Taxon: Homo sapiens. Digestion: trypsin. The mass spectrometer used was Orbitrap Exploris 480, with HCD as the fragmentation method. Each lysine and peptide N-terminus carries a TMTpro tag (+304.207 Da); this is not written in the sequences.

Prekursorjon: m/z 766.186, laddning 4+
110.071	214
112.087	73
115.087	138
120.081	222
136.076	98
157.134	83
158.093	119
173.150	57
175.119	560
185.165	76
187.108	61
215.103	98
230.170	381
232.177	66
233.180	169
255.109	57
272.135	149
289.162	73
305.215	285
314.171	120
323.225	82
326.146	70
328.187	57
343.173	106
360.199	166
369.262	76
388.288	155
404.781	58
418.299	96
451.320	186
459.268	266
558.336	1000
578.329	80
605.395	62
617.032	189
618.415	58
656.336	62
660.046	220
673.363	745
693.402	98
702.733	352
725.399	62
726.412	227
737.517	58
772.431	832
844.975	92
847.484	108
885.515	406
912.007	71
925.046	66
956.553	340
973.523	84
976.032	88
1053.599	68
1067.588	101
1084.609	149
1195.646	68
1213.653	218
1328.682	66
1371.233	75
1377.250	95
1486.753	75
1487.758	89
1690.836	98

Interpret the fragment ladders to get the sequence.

Precursor (4+) at m/z 766.186: neutral mass 3060.715 Da.

The y series is read from the C-terminus and starts from water plus a proton (19.018):
y1 175.119: +156.101 = R
y2 289.162: +114.043 = N
y3 360.199: +71.037 = A
y4 459.268: +99.069 = V
y5 558.336: +99.068 = V
y6 673.363: +115.027 = D
y7 772.431: +99.068 = V
y8 885.515: +113.084 = L/I
y9 956.553: +71.038 = A
y10 1084.609: +128.056 = Q
y11 1213.653: +129.044 = E
y12 1328.682: +115.029 = D
y14 1486.753: +158.071 = perhaps A + S, or G + T (order unknown)
y16 1690.836: +204.083 = perhaps F + G (order unknown)
Step from the last y ion to MH+: 1370.89 = an unassigned stretch

These steps get as far as [gap 1370.89][gap 204.083][gap 158.071]DEQALVDVVANR, leaving the gaps open. L = Leu or Ile.

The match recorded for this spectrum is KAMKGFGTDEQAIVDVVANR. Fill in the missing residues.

The gap of 1370.89 is (+304.21)-K(+304.21)AMK(+304.21), calculated 1370.889.
The gap of 204.083 is GF, calculated 204.090.
The gap of 158.071 is GT, calculated 158.069.
Calculated mass 3060.721 Da; observed 3060.715 Da.

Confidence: near certain, 99%
What each peak is: [(112.09, "immonium R-17"), (120.08, "immonium F"), (158.09, "y1-17"), (175.12, "y1"), (187.11, "int. VD-28"), (215.10, "int. VD"), (272.14, "y2-17"), (289.16, "y2"), (305.22, "cleaved tag"), (314.17, "int. VDV"), (328.19, "int. IVD"), (343.17, "y3-17"), (360.20, "y3"), (369.26, "b1(2+)"), (404.78, "b2(2+)"), (459.27, "y4"), (558.34, "y5"), (617.03, "b9(3+)"), (656.34, "y6-17"), (660.05, "b10(3+)"), (673.36, "y6"), (702.73, "b11(3+)"), (726.41, "b12(3+)"), (737.52, "b1"), (772.43, "y7"), (885.52, "y8"), (925.05, "b9(2+)"), (956.55, "y9"), (1053.60, "b11(2+)"), (1067.59, "y10-17"), (1084.61, "y10"), (1195.65, "y11-18"), (1213.65, "y11"), (1328.68, "y12"), (1486.75, "y14"), (1487.76, "y14 M+1"), (1690.84, "y16")]